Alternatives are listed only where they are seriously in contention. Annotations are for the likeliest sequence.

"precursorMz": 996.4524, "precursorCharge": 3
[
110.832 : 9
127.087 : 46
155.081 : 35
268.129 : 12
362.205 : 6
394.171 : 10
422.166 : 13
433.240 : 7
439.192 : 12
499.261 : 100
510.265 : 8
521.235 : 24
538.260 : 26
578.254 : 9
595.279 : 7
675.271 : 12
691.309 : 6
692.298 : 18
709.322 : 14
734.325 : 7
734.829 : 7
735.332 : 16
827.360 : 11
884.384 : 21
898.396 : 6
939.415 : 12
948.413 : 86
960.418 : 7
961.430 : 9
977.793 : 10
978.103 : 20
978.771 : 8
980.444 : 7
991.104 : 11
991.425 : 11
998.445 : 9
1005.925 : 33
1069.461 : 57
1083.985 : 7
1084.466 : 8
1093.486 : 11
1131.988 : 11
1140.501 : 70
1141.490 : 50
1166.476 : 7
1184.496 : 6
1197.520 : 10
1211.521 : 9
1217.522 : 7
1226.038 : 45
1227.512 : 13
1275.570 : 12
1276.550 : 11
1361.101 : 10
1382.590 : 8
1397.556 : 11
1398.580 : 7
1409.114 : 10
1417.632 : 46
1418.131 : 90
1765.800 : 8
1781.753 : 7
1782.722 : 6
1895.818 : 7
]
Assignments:
mz,ion
499.261,y5
898.396,y9
1069.461,y11 +GN
1184.496,y12 +D
734.829,y15++ +AGR
884.384,y18++ +P(ox)GE
1895.818,y20 +GA
948.413,y20++
155.081,b2 +GP
268.129,b3 +P(ox)
439.192,b5 +GN
538.260,b6 +V
595.279,b7 +G
709.322,b8 +N
1166.476,y12-H2O
939.415,y20-H2O++
422.166,b5-NH3
521.235,b6-NH3
578.254,b7-NH3
691.309,b8-H2O
692.298,b8-NH3
961.430,b11-NH3
1093.486,b24-NH3++
1398.580,b31-NH3++
127.087,a2
510.265,a6
Top candidate: GPP(ox)GNVGNP(ox)GVNGAP(ox)GEAGRDGNP(ox)GNDGPP(ox)GR
Confidence in the match: 35%
Other candidates: n/a

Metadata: In terms of species, the sample is from Bos taurus. Sample details: strain: Holstein; material: rumen epithelium. Protein digestion was performed with trypsin. Setup: Q Exactive HF, HCD.